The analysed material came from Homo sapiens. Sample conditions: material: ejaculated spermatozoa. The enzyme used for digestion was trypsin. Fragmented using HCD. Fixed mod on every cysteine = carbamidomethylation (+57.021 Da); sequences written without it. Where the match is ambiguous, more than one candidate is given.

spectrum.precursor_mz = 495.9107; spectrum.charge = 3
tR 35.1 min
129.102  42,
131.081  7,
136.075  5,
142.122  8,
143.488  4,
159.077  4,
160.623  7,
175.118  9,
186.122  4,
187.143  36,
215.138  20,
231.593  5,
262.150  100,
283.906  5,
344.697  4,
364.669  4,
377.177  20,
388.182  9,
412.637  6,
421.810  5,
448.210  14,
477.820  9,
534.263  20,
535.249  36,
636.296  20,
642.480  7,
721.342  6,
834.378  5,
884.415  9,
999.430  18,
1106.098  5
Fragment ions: 175.118: y1 +R; 262.150: y2 +S; 377.177: y3 +N[Deamidated]; 448.210: y4 +A; 535.249: y5 +S; 721.342: y7 +SV; 884.415: y8 +Y; 999.430: y9 +D; 636.296: y12²⁺ +SGK; 215.138: b2 +IT; 187.143: a2; 131.081: internal-SA-CO; 159.077: internal-SA; 186.122: internal-GK; 388.182: internal-SGKD; 136.075: imm. Y
Ranking: {"ITSGKDYSVSAN[Deamidated]SR": "99%"}
PTMs: deamidation on N12 | Bond coverage: 9 of 13